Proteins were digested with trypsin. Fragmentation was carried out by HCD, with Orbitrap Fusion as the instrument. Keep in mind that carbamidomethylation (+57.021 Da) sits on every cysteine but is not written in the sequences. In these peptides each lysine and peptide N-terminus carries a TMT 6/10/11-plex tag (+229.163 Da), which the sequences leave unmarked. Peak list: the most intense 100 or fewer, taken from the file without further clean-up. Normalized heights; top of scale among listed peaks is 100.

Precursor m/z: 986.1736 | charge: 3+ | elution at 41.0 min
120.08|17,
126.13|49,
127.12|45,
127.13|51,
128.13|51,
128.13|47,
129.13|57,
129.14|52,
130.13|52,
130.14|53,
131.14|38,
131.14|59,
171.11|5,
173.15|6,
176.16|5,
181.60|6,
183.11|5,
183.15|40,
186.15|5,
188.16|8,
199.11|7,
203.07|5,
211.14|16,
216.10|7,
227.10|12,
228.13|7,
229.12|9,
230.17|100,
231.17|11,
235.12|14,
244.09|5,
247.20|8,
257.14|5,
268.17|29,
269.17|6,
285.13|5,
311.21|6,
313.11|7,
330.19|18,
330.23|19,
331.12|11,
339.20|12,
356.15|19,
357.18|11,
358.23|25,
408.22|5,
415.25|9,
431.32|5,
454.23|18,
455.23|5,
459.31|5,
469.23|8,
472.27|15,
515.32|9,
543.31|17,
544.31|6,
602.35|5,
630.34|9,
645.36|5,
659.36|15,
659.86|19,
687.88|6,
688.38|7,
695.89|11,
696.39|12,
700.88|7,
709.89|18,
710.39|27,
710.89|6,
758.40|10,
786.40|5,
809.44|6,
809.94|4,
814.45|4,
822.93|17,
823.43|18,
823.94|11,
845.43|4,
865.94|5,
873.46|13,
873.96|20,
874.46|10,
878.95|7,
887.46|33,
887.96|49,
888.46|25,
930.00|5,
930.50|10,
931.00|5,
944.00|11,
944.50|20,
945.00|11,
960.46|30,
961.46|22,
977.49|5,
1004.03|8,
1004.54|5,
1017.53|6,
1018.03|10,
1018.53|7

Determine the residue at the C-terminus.
Valine (V)

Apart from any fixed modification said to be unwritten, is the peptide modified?
No, none to report.

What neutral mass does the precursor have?
Mass (neutral) 2955.499 Da, computed as (m/z − 1.00728) × 3.

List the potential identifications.
QGGASQSDKTPEELFHPLGADSQV, probability 99%

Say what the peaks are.
mz,ion
120.08,imm(F)
126.13,tag reporter
127.12,tag reporter
127.13,tag reporter
128.13,tag reporter
128.13,tag reporter
129.13,tag reporter
129.14,tag reporter
130.13,tag reporter
130.14,tag reporter
131.14,tag reporter
131.14,tag reporter
216.10,internal-GAS
228.13,y2-H2O
229.12,y2-NH3
230.17,intact tag
231.17,intact tag isotope
244.09,internal-GAD
268.17,internal-PLG
269.17,internal-PLG isotope
313.11,internal-QSD-H2O
330.23,a1
331.12,internal-QSD
339.20,internal-PLGA
356.15,internal-PEE
357.18,internal-LGAD
358.23,b1
415.25,b2
454.23,internal-PLGAD
455.23,internal-PLGAD isotope
469.23,internal-PEEL
472.27,b3
515.32,a4
543.31,b4
544.31,b4 isotope
602.35,a5
630.34,b5
659.36,b9 2+
659.86,b9 2+ isotope
700.88,b10-H2O 2+
709.89,b10 2+
710.39,b10 2+ isotope
710.89,b10 2+ 2nd isotope
758.40,b6
786.40,y8
822.93,b12 2+
823.43,b12 2+ isotope
823.94,b12 2+ 2nd isotope
845.43,b7
878.95,b13-NH3 2+
887.46,b13 2+
887.96,b13 2+ isotope
888.46,b13 2+ 2nd isotope
944.00,b14 2+
944.50,b14 2+ isotope
945.00,b14 2+ 2nd isotope
960.46,b8
961.46,b8 isotope
1017.53,b15 2+
1018.03,b15 2+ isotope
1018.53,b15 2+ 2nd isotope

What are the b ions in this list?
b1, b2, b3, b4, b5, b6, b7, b8, b9, b10, b12, b13, b14 and b15.

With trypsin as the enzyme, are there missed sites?
Missed cleavage count: 1; located after K9.

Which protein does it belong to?
Solute carrier family 2, facilitated glucose transporter member 1 (Slc2a1, P11167), residues 469 to 492.